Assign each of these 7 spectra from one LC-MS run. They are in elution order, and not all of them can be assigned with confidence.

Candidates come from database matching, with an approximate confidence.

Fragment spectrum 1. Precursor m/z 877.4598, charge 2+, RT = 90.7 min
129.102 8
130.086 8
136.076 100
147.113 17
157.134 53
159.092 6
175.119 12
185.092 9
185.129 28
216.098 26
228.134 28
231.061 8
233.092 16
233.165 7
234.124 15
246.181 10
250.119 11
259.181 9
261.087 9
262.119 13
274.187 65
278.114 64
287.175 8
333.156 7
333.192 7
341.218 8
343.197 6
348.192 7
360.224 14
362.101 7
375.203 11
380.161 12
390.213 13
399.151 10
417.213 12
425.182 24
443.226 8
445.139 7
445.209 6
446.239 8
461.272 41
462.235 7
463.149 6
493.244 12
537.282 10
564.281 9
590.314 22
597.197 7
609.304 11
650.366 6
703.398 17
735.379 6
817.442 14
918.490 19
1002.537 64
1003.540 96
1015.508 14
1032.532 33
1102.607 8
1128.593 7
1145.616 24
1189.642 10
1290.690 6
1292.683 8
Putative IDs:
1. AIYNFLNTNLETNVK - 99%
Observed mass: 1752.905 Da
Peaks accounted for:
129.102 8 y(1)-18
130.086 8 y(1)-17
136.076 100 immonium Y
147.113 17 y(1)
157.134 53 a(2)
159.092 6 unknown
175.119 12 unknown
185.092 9 unknown
185.129 28 b(2)
216.098 26 int. NT
228.134 28 int. LN
231.061 8 unknown
233.092 16 unknown
233.165 7 unknown
234.124 15 int. NF-28
246.181 10 y(2)
250.119 11 int. YN-28
259.181 9 unknown
261.087 9 unknown
262.119 13 int. NF
274.187 65 unknown
278.114 64 int. YN
287.175 8 unknown
333.156 7 unknown
333.192 7 unknown
341.218 8 unknown
343.197 6 y(3)-17
348.192 7 b(3)
360.224 14 y(3)
362.101 7 unknown
375.203 11 int. NFL
380.161 12 unknown
390.213 13 unknown
399.151 10 unknown
417.213 12 unknown
425.182 24 int. YNF
443.226 8 int. LNTN
445.139 7 unknown
445.209 6 b(4)-17
446.239 8 unknown
461.272 41 y(4)
462.235 7 b(4)
463.149 6 unknown
493.244 12 unknown
537.282 10 unknown
564.281 9 unknown
590.314 22 y(5)
597.197 7 unknown
609.304 11 b(5)
650.366 6 unknown
703.398 17 y(6)
735.379 6 unknown
817.442 14 y(7)
918.490 19 y(8)
1002.537 64 unknown
1003.540 96 unknown
1015.508 14 y(9)-17
1032.532 33 y(9)
1102.607 8 unknown
1128.593 7 y(10)-17
1145.616 24 y(10)
1189.642 10 unknown
1290.690 6 unknown
1292.683 8 y(11)
Further peaks fit a co-eluting peptide: DDMTTSVPGIFAAGDVR, 2+, precursor 876.42. Ions: y(1) 175.12, b(2) 231.06, y(2) 274.19, b(3) 362.10, y(4) 446.24, b(4) 463.15, y(7) 735.38, y(10) 1002.54

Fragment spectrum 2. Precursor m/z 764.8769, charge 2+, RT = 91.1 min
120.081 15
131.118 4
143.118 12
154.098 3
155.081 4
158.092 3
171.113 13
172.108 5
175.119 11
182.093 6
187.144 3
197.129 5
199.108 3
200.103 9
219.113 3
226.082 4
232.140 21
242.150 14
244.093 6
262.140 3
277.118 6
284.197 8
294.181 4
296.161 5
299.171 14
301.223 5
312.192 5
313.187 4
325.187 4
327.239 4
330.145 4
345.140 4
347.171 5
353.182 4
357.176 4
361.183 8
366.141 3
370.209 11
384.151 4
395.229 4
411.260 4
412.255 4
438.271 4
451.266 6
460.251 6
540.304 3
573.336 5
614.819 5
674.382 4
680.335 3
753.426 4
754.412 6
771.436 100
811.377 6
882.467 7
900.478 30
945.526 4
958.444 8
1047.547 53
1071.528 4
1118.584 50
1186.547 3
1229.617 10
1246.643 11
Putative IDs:
1. LTQDLFMNDYLR - 90%
Observed mass: 1527.739 Da
Peaks accounted for:
120.081 15 immonium F
131.118 4 unknown
143.118 12 unknown
154.098 3 unknown
155.081 4 unknown
158.092 3 y(1)-17
171.113 13 unknown
172.108 5 unknown
175.119 11 y(1)
182.093 6 unknown
187.144 3 a(2)
197.129 5 b(2)-18
199.108 3 unknown
200.103 9 unknown
219.113 3 unknown
226.082 4 unknown
232.140 21 unknown
242.150 14 unknown
244.093 6 unknown
262.140 3 unknown
277.118 6 unknown
284.197 8 unknown
294.181 4 unknown
296.161 5 unknown
299.171 14 unknown
301.223 5 unknown
312.192 5 unknown
313.187 4 unknown
325.187 4 b(3)-18
327.239 4 unknown
330.145 4 unknown
345.140 4 unknown
347.171 5 unknown
353.182 4 unknown
357.176 4 unknown
361.183 8 unknown
366.141 3 unknown
370.209 11 unknown
384.151 4 unknown
395.229 4 unknown
411.260 4 unknown
412.255 4 unknown
438.271 4 unknown
451.266 6 y(3)
460.251 6 unknown
540.304 3 unknown
573.336 5 unknown
614.819 5 unknown
674.382 4 unknown
680.335 3 y(5)
753.426 4 unknown
754.412 6 unknown
771.436 100 unknown
811.377 6 y(6)
882.467 7 unknown
900.478 30 unknown
945.526 4 unknown
958.444 8 y(7)
1047.547 53 unknown
1071.528 4 y(8)
1118.584 50 unknown
1186.547 3 y(9)
1229.617 10 unknown
1246.643 11 unknown
Further peaks fit a co-eluting peptide: LGIQAFEPTLVEGR, 2+, precursor 765.42. Ions: b(2) 171.11, y(2) 232.14, b(3) 284.20, y(3) 361.18, b(4) 412.26, y(4) 460.25, y(5) 573.34, y(6) 674.38, y(7) 771.44, y(8) 900.48, y(9) 1047.55, y(10) 1118.58, y(11) 1246.64

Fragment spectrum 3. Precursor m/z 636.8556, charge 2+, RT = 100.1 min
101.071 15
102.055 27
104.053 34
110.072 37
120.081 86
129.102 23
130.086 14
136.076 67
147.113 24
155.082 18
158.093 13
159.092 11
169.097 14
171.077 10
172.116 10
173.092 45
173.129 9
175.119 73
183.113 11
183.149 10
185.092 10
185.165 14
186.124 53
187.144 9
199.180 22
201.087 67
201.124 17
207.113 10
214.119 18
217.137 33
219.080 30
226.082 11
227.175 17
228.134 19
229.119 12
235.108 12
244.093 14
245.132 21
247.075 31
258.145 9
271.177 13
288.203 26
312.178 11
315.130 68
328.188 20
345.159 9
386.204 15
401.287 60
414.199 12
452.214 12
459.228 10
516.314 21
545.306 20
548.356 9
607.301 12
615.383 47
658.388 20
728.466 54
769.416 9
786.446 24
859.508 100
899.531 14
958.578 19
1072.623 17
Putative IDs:
1. AENVMIVDLLR - 99%
Observed mass: 1271.697 Da
Peaks accounted for:
101.071 15 unknown
102.055 27 immonium E
104.053 34 immonium M
110.072 37 unknown
120.081 86 unknown
129.102 23 unknown
130.086 14 unknown
136.076 67 unknown
147.113 24 unknown
155.082 18 unknown
158.093 13 y(1)-17
159.092 11 unknown
169.097 14 unknown
171.077 10 unknown
172.116 10 unknown
173.092 45 a(2)
173.129 9 unknown
175.119 73 y(1)
183.113 11 unknown
183.149 10 unknown
185.092 10 unknown
185.165 14 unknown
186.124 53 int. NV-28
187.144 9 unknown
199.180 22 int. LL-28
201.087 67 b(2)
201.124 17 int. DL-28
207.113 10 unknown
214.119 18 int. NV
217.137 33 int. MI-28
219.080 30 unknown
226.082 11 int. EN-18
227.175 17 int. LL
228.134 19 unknown
229.119 12 int. DL
235.108 12 unknown
244.093 14 int. EN
245.132 21 int. MI
247.075 31 unknown
258.145 9 unknown
271.177 13 y(2)-17
288.203 26 y(2)
312.178 11 unknown
315.130 68 b(3)
328.188 20 int. IVD
345.159 9 int. NVM
386.204 15 a(4)
401.287 60 y(3)
414.199 12 b(4)
452.214 12 unknown
459.228 10 int. MIVD
516.314 21 y(4)
545.306 20 unknown
548.356 9 unknown
607.301 12 unknown
615.383 47 y(5)
658.388 20 unknown
728.466 54 y(6)
769.416 9 unknown
786.446 24 unknown
859.508 100 y(7)
899.531 14 unknown
958.578 19 y(8)
1072.623 17 y(9)

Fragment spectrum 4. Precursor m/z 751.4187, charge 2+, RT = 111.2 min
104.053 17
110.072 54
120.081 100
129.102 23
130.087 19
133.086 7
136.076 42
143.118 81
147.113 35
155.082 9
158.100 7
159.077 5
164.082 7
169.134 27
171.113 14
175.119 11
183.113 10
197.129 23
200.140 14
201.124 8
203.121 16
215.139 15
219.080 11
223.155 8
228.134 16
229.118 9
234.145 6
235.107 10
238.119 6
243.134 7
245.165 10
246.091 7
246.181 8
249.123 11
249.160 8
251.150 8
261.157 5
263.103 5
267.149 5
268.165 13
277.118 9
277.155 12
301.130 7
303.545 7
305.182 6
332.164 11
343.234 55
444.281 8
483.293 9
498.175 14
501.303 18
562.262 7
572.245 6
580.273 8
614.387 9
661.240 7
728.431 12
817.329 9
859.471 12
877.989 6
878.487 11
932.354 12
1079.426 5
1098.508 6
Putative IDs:
1. M[Oxidation]ALAAILEAGLDGIK - 45%
Observed mass: 1500.823 Da
Peaks accounted for:
104.053 17 immonium M
110.072 54 unknown
120.081 100 unknown
129.102 23 y(1)-18
130.087 19 y(1)-17
133.086 7 unknown
136.076 42 unknown
143.118 81 unknown
147.113 35 y(1)
155.082 9 b(2)-64
158.100 7 unknown
159.077 5 unknown
164.082 7 unknown
169.134 27 unknown
171.113 14 unknown
175.119 11 unknown
183.113 10 unknown
197.129 23 unknown
200.140 14 unknown
201.124 8 unknown
203.121 16 unknown
215.139 15 unknown
219.080 11 b(2)
223.155 8 unknown
228.134 16 unknown
229.118 9 unknown
234.145 6 unknown
235.107 10 unknown
238.119 6 unknown
243.134 7 unknown
245.165 10 unknown
246.091 7 unknown
246.181 8 unknown
249.123 11 unknown
249.160 8 unknown
251.150 8 unknown
261.157 5 unknown
263.103 5 unknown
267.149 5 unknown
268.165 13 b(3)-64
277.118 9 unknown
277.155 12 unknown
301.130 7 unknown
303.545 7 unknown
305.182 6 unknown
332.164 11 b(3)
343.234 55 unknown
444.281 8 unknown
483.293 9 unknown
498.175 14 unknown
501.303 18 unknown
562.262 7 unknown
572.245 6 unknown
580.273 8 unknown
614.387 9 unknown
661.240 7 unknown
728.431 12 unknown
817.329 9 unknown
859.471 12 unknown
877.989 6 unknown
878.487 11 unknown
932.354 12 unknown
1079.426 5 unknown
1098.508 6 unknown

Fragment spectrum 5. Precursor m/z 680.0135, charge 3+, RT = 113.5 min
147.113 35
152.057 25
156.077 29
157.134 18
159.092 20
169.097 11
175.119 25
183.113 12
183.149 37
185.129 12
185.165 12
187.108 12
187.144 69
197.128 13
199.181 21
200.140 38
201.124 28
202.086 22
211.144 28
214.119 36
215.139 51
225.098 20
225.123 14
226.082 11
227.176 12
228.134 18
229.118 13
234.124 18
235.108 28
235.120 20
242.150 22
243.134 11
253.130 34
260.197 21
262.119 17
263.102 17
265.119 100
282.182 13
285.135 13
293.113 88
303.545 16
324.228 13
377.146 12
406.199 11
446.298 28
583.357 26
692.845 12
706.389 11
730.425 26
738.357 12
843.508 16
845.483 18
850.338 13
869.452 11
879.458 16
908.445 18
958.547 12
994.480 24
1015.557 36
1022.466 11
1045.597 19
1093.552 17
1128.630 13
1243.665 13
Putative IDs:
1. YELQNFDLGDIFHSVLK - 99%
Observed mass: 2037.019 Da
Peaks accounted for:
147.113 35 y(1)
152.057 25 unknown
156.077 29 unknown
157.134 18 unknown
159.092 20 unknown
169.097 11 unknown
175.119 25 unknown
183.113 12 unknown
183.149 37 unknown
185.129 12 unknown
185.165 12 unknown
187.108 12 unknown
187.144 69 unknown
197.128 13 unknown
199.181 21 unknown
200.140 38 unknown
201.124 28 unknown
202.086 22 unknown
211.144 28 unknown
214.119 36 unknown
215.139 51 y(4)-17^2+
225.098 20 unknown
225.123 14 unknown
226.082 11 unknown
227.176 12 unknown
228.134 18 unknown
229.118 13 unknown
234.124 18 unknown
235.108 28 unknown
235.120 20 unknown
242.150 22 unknown
243.134 11 unknown
253.130 34 unknown
260.197 21 y(2)
262.119 17 unknown
263.102 17 unknown
265.119 100 a(2)
282.182 13 unknown
285.135 13 unknown
293.113 88 b(2)
303.545 16 unknown
324.228 13 unknown
377.146 12 int. NFD
406.199 11 b(3)
446.298 28 y(4)
583.357 26 y(5)
692.845 12 unknown
706.389 11 unknown
730.425 26 y(6)
738.357 12 unknown
843.508 16 y(7)
845.483 18 unknown
850.338 13 unknown
869.452 11 unknown
879.458 16 unknown
908.445 18 unknown
958.547 12 unknown
994.480 24 unknown
1015.557 36 y(9)
1022.466 11 unknown
1045.597 19 unknown
1093.552 17 unknown
1128.630 13 unknown
1243.665 13 y(11)

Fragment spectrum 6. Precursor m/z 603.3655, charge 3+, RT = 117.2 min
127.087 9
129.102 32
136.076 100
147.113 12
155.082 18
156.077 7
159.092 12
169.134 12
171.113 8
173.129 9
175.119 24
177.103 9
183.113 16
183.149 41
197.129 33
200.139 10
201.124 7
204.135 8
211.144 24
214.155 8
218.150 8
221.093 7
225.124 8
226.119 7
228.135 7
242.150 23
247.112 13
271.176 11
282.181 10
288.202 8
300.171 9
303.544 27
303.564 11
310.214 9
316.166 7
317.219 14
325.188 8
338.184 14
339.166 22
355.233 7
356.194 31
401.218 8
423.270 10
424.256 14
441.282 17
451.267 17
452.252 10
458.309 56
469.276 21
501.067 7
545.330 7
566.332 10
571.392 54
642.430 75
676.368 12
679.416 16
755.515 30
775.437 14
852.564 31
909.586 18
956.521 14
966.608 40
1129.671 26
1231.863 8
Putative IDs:
1. QLNIPIYGGPLALGLIR - 99%
Observed mass: 1807.075 Da
Peaks accounted for:
127.087 9 int. GP-28
129.102 32 unknown
136.076 100 immonium Y
147.113 12 unknown
155.082 18 int. GP
156.077 7 unknown
159.092 12 unknown
169.134 12 unknown
171.113 8 int. LG
173.129 9 unknown
175.119 24 y(1)
177.103 9 unknown
183.113 16 unknown
183.149 41 int. IP-28
197.129 33 unknown
200.139 10 int. LN-28
201.124 7 unknown
204.135 8 unknown
211.144 24 int. IP
214.155 8 a(2)
218.150 8 unknown
221.093 7 int. YG
225.124 8 b(2)-17
226.119 7 unknown
228.135 7 int. LN
242.150 23 b(2)
247.112 13 unknown
271.176 11 y(2)-17
282.181 10 int. PLA
288.202 8 y(2)
300.171 9 unknown
303.544 27 unknown
303.564 11 unknown
310.214 9 unknown
316.166 7 unknown
317.219 14 unknown
325.188 8 int. NIP
338.184 14 b(3)-18
339.166 22 b(3)-17
355.233 7 int. LALG
356.194 31 b(3)
401.218 8 unknown
423.270 10 unknown
424.256 14 unknown
441.282 17 y(4)-17
451.267 17 b(4)-18
452.252 10 b(4)-17
458.309 56 y(4)
469.276 21 b(4)
501.067 7 unknown
545.330 7 unknown
566.332 10 b(5)
571.392 54 y(5)
642.430 75 y(6)
676.368 12 unknown
679.416 16 b(6)
755.515 30 y(7)
775.437 14 unknown
852.564 31 y(8)
909.586 18 y(9)
956.521 14 b(9)
966.608 40 y(10)
1129.671 26 y(11)
1231.863 8 unknown

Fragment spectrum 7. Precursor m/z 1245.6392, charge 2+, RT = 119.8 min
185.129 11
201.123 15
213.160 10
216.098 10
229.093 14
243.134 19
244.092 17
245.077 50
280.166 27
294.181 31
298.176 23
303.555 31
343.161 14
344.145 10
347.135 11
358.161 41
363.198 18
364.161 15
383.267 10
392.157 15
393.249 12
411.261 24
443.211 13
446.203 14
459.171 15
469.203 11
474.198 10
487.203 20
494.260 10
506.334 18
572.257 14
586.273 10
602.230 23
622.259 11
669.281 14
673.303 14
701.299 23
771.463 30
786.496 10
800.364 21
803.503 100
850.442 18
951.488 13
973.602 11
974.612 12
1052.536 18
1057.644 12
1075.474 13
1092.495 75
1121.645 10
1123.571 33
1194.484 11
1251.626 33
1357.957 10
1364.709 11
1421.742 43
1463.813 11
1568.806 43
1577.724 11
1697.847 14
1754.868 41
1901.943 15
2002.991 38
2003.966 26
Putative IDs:
1. DELEDVVVENEVM[Oxidation]GIPSLLVFK - 99%
Observed mass: 2489.264 Da
Peaks accounted for:
185.129 11 unknown
201.123 15 unknown
213.160 10 unknown
216.098 10 unknown
229.093 14 unknown
243.134 19 unknown
244.092 17 unknown
245.077 50 b(2)
280.166 27 int. IPS-18
294.181 31 y(2)
298.176 23 int. IPS
303.555 31 unknown
343.161 14 int. VEN
344.145 10 int. EDV
347.135 11 unknown
358.161 41 b(3)
363.198 18 unknown
364.161 15 unknown
383.267 10 unknown
392.157 15 unknown
393.249 12 y(3)
411.261 24 int. IPSL
443.211 13 int. EDVV
446.203 14 unknown
459.171 15 unknown
469.203 11 unknown
474.198 10 unknown
487.203 20 b(4)
494.260 10 unknown
506.334 18 y(4)
572.257 14 unknown
586.273 10 unknown
602.230 23 b(5)
622.259 11 unknown
669.281 14 unknown
673.303 14 a(6)
701.299 23 b(6)
771.463 30 unknown
786.496 10 unknown
800.364 21 b(7)
803.503 100 y(7)
850.442 18 unknown
951.488 13 unknown
973.602 11 y(9)
974.612 12 y(9) isotope
1052.536 18 unknown
1057.644 12 unknown
1075.474 13 unknown
1092.495 75 unknown
1121.645 10 unknown
1123.571 33 unknown
1194.484 11 unknown
1251.626 33 unknown
1357.957 10 unknown
1364.709 11 unknown
1421.742 43 unknown
1463.813 11 unknown
1568.806 43 unknown
1577.724 11 unknown
1697.847 14 unknown
1754.868 41 unknown
1901.943 15 unknown
2002.991 38 unknown
2003.966 26 unknown

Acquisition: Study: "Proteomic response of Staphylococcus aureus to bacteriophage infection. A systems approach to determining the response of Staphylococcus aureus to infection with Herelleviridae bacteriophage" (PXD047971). The sample originates from Staphylococcus aureus. The study asks how a phage-resistant clinical Staphylococcus aureus strain of sequence type 239 responds to infection with a Herelleviridae phage. Exponential cultures were either infected with phage vB_SauM-515A1 at MOI 10 or left uninfected for 30 min, in three biological replicates, and analysed by proteomics alongside transcriptomics. Peptides were generated by digestion with trypsin. The instrument in this experiment was Q Exactive HF.